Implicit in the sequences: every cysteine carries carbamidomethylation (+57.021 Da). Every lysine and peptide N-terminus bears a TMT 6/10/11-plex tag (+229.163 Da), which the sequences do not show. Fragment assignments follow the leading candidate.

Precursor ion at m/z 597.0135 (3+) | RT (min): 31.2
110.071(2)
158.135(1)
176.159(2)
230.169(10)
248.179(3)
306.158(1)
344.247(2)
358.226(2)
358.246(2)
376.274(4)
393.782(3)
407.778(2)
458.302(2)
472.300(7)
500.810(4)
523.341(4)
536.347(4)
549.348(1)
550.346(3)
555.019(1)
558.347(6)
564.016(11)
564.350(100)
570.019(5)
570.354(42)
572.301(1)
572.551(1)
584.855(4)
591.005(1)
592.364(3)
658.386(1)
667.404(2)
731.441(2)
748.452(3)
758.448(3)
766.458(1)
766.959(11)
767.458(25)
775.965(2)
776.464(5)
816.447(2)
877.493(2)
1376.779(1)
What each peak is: 376.274 = y1 +K, 523.341 = y2 +F, 358.226 = b1 +Q, 358.246 = b2++ +K, 407.778 = b3++ +V, 472.300 = b4++ +E, 500.810 = b5++ +G, 550.346 = b6++ +V, 592.364 = y3-H3PO4, 748.452 = y5-H3PO4, 877.493 = y6-H3PO4, 584.855 = b7-H3PO4++, 658.386 = b8-H3PO4++, 564.350 = precursor-H3PO4+++, 591.005 = precursor-H2O+++, 230.169 = whole tag
Matches:
1) QKVEGVS[+79.9663]FK, probability 99%
Chemical formula: C70[13C]12H137N15[15N]3O23P | Monoisotopic mass: 1788.0155 Da | Precursor mass error: +1.8 ppm | Share of listed intensity explained: 51% | Cleavages seen: 8 of 8 | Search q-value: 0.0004 | From protein: ATP-binding cassette sub-family C member 5 (abcc12, F8W557) | Species: Danio rerio | Precursor neutral mass: 1788.019 Da

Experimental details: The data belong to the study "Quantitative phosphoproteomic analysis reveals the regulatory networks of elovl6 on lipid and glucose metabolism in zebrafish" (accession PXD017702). Species: Danio rerio. The study asks how loss of the fatty acid elongase elovl6 rewires lipid and glucose metabolism in zebrafish liver. Livers of wild-type and elovl6 knockout fish (three fish pooled per sample, three samples per genotype) were analysed by transcriptomics, TMT proteomics and TMT phosphoproteomics. These runs are high-pH fractions of one TMT-labelled, phosphopeptide-enriched pool holding both genotypes. Recorded for this sample: material: liver; extract: IMAC phosphopeptide enrichment; tmt mix: wild type and elovl6 knockout livers. The proteins had been digested by trypsin. The measurements used Q Exactive Plus as the mass spectrometer and HCD for fragmentation.